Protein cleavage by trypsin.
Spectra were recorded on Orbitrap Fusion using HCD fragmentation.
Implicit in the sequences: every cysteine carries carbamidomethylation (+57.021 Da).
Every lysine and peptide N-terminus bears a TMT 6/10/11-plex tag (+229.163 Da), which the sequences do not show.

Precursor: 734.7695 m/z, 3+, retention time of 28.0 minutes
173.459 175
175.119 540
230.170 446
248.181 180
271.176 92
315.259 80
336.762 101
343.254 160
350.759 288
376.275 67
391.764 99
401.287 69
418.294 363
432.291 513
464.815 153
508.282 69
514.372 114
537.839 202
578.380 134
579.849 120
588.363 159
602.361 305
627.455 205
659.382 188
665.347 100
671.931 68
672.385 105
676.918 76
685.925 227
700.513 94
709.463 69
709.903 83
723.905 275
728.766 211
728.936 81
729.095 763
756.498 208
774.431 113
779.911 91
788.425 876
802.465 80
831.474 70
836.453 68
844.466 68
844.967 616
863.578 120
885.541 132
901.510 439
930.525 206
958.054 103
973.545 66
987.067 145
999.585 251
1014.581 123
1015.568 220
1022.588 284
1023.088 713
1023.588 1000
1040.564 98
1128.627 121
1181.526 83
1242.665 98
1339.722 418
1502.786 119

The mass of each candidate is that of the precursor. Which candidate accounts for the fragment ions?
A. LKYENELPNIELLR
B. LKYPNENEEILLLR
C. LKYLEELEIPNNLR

(B)
The matched b and y ions number 13 for A, 25 for B and 11 for C.

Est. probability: 99%
Interpreted peaks:
ion	m/z
y1+	175.119
y3+	401.287
y4+	514.372
y5+	627.455
y6+	756.498
y7+	885.541
y8+	999.585
y9+	1128.627
y10+	1242.665
y11+	1339.722
y12+	1502.786
y13++	930.525
b1+	343.254
b2+	700.513
b2++	350.759
b3+	863.578
b3++	432.291
b5++	537.839
b6++	602.361
b7++	659.382
b8++	723.905
b9++	788.425
b10++	844.967
b11++	901.510
b12++	958.054
y2-NH3+	271.176
b9-NH3++	779.911
b10-NH3++	836.453
a1+	315.259
precursor-H2O+++	728.766
precursor-NH3+++	729.095
cleaved tag	230.170